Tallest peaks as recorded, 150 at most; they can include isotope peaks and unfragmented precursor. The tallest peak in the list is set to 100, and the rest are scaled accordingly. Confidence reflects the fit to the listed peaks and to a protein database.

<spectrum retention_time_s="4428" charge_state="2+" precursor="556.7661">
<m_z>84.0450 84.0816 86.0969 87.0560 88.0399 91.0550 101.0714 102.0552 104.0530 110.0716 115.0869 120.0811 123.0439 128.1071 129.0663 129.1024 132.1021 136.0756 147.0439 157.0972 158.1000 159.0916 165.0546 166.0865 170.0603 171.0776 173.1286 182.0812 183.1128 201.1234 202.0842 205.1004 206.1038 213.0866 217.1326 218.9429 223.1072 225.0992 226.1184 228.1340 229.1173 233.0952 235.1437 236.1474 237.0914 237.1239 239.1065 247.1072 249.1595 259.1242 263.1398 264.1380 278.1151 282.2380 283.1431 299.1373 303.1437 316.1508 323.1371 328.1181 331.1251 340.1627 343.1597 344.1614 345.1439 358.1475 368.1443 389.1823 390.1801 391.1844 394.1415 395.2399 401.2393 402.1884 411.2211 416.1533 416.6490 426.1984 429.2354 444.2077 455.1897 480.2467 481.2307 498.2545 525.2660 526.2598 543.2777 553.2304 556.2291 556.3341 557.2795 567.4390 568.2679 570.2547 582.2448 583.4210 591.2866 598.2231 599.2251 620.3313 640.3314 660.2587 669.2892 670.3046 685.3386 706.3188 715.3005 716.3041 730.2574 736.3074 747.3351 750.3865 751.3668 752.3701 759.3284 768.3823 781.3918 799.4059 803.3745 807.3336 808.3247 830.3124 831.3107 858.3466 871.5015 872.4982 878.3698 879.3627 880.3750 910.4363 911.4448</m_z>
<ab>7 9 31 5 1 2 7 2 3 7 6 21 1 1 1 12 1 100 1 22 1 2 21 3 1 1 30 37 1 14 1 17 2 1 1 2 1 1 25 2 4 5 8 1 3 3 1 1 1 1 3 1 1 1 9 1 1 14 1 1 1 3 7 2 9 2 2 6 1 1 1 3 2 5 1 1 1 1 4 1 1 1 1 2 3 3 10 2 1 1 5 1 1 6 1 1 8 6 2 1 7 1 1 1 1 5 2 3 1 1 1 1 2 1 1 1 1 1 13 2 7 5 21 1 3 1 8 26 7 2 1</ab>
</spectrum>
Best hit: TVDLNPQYY (very strong, 99%)
Modified residues: none
Molecular formula: C51H73N11O17
Theoretical neutral mass: 1111.5186 Da
Error: -0.8 ppm
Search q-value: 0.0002
Precursor neutral mass: 1111.518 Da
Annotated peaks: 136.08 immonium Y, 182.08 y1, 86.10 immonium L/I, 173.13 a2, 226.12 int. PQ, 316.15 b3, 201.12 b2, 543.28 b5, 345.14 y2, 84.05 immonium Q-NH3, 343.16 int. DLN, 640.33 b6, 101.07 immonium Q, 570.25 y4, 389.18 int. PQY, 87.06 immonium N, 229.12 int. DL, 429.24 b4, 340.16 int. NPQ, 525.27 b5-H2O, 553.23 y4-NH3, 751.37 b7-NH3, 228.13 int. LN, 401.24 a4, 344.16 int. DLN isotope, 768.38 b7, 455.19 y3-H2O, 88.04 immonium D, 183.11 b2-H2O, 750.39 b7-H2O, 411.22 b4-H2O, 752.37 b7-NH3 isotope

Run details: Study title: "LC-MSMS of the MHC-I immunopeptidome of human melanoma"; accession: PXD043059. Taxon: Homo sapiens. Recorded for this sample: extract: MHC class I immunoprecipitated peptides. The peptides under study were measured in the absence of a protease digestion step. Acquired on orbitrap.